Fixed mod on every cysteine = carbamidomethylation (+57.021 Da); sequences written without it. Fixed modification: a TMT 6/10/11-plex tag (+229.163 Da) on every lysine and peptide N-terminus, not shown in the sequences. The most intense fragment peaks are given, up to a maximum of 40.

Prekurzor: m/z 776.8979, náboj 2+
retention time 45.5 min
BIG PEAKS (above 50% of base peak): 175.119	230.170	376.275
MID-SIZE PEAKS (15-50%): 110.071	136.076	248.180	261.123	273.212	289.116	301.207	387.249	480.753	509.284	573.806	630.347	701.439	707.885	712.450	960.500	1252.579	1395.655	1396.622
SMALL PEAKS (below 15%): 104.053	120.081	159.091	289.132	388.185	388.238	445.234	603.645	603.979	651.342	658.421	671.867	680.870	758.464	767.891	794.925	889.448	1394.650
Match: ASGAMELAMGVMR
Assignment confidence: 85%
PTMs: only the fixed ones
Bond coverage: 4 of 12
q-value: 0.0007
Protein's organism: Oceanidesulfovibrio marinus
Peptide ends: one end was not made by the enzyme
Residues the ladder does not order: G3-A8, M9-M12
Fragment annotation: [(104.053, "immonium M"), (175.119, "y1"), (230.170, "cleaved tag"), (273.212, "a1"), (289.132, "y2-NH3"), (301.207, "b1"), (388.238, "b2"), (767.891, "precursor-H2O(2+)"), (960.500, "b8"), (1252.579, "y12")]

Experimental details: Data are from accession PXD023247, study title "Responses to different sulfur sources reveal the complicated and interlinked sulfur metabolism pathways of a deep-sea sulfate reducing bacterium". The sample was taken from Oceanidesulfovibrio marinus. The sample: run type: fraction series; strain: CS1; material: cells. The sample was digested using trypsin. How were the spectra acquired? On Q Exactive Plus, using HCD.